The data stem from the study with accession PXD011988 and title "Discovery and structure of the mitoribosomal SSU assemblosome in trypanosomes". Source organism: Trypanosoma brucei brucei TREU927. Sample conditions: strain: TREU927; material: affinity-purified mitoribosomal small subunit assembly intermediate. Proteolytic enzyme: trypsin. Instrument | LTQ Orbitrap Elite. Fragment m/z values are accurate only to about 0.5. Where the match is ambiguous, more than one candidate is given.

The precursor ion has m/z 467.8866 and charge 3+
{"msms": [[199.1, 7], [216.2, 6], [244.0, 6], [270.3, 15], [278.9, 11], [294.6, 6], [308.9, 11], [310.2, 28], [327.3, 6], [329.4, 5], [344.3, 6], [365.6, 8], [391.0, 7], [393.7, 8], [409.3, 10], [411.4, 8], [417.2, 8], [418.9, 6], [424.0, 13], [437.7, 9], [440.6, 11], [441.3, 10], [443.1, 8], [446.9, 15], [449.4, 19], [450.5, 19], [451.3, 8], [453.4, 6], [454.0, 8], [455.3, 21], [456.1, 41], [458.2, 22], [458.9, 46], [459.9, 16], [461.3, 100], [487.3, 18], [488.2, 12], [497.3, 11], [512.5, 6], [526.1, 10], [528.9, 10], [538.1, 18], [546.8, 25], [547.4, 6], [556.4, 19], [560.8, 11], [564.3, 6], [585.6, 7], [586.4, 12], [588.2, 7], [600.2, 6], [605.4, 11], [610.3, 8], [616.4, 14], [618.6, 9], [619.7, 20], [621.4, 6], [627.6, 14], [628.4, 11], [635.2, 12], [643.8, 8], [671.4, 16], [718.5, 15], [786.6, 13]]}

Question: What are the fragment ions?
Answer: {"310.2": "y2 +YK", "409.3": "y3 +V", "556.4": "y4 +F", "278.9": "y4^2", "671.4": "y5 +D", "786.6": "y6 +D", "393.7": "y6^2", "270.3": "b2 +RL", "327.3": "b3 +G", "487.3": "b4 +C(+57.02)", "616.4": "b5 +E", "308.9": "b5^2", "424.0": "b7^2 +DD", "497.3": "b8^2 +F", "546.8": "b9^2 +V"}

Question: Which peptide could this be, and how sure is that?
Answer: RLGC(+57.02)EDDFVYK
Assignment confidence: 99%

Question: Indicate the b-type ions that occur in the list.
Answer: b2, b3, b4, b5, b7, b8 and b9.

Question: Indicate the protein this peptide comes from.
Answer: RNA-editing substrate-binding complex 8 protein HEAT repeats domain-containing protein (Tb10.6k15.0150, Q389W4), residues 496 to 506.

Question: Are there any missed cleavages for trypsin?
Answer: Yes: after R1 (1 in all).